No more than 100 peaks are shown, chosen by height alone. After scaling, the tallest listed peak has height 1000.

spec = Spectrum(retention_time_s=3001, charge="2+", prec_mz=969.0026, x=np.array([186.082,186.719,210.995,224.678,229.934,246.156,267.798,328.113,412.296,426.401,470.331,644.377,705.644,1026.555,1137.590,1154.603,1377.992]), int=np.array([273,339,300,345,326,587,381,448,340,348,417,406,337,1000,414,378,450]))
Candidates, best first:
#1 ALGPDDTIQPIGDLAVDAR (60%)
Explained peaks: 246.16 is y2, 328.11 is int. PDD, 644.38 is y6, 1026.56 is y10, 1137.59 is y11-NH3, 1154.60 is y11

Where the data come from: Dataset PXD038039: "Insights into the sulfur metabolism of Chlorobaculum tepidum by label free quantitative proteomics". The biological material was derived from Chlorobaculum tepidum TLS. Sample conditions: material: extracellular sulfur globules; time: 20 hours post incubation. Proteins were digested with trypsin. Fragmentation technique: HCD.